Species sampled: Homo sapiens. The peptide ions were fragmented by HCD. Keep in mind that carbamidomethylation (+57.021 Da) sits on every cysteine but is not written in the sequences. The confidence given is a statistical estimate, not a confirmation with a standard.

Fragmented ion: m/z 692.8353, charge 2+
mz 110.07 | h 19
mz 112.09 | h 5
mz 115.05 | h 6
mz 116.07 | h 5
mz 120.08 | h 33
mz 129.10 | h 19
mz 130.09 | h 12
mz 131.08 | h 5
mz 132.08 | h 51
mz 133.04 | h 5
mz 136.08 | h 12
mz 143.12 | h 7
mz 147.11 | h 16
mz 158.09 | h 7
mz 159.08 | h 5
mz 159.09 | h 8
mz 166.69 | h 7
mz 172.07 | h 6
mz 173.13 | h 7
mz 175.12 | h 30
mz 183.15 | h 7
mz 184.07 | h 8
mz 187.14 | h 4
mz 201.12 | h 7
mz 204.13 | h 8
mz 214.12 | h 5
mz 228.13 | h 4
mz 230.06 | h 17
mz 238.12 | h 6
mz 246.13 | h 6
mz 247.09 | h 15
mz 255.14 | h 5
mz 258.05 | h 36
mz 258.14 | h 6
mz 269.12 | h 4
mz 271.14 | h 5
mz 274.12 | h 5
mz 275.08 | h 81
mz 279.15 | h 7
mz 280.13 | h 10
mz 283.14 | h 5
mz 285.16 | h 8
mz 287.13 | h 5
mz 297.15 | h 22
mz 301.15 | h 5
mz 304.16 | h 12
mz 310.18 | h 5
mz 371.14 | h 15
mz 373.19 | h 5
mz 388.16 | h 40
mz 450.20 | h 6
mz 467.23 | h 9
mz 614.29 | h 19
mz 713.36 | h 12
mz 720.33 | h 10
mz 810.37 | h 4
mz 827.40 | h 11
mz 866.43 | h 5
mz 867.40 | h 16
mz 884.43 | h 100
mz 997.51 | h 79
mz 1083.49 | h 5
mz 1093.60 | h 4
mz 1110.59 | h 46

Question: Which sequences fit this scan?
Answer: NCLLGNVFYER
ID confidence: almost certain, 99%

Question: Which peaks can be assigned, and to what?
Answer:
- 175.12: y1
- 304.16: y2
- 467.23: y3
- 614.29: y4
- 713.36: y5
- 827.40: y6
- 884.43: y7
- 997.51: y8
- 1110.59: y9
- 275.08: b2
- 388.16: b3
- 158.09: y1-NH3
- 287.13: y2-NH3
- 450.20: y3-NH3
- 810.37: y6-NH3
- 867.40: y7-NH3
- 258.05: b2-NH3
- 371.14: b3-NH3
- 247.09: a2
- 172.07: internal-GN
- 214.12: internal-NV
- 246.13: internal-CL-CO
- 271.14: internal-GNV
- 274.12: internal-CL
- 285.16: internal-LGN
- 112.09: imm(R-NH3)
- 120.08: imm(F)
- 133.04: imm(C(cam))
- 136.08: imm(Y)

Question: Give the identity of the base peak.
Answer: The peak at m/z 884.43 belongs to y7, i.e. the last 7 residues (GNVFYER), charge 1+.

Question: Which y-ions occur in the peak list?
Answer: y1, y2, y3, y4, y5, y6, y7, y8 and y9.

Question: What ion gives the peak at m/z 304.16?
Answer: m/z: 304.16 | Ion: y2 | Description: the last 2 residues (ER), charge 1+

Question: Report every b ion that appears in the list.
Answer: b2 and b3.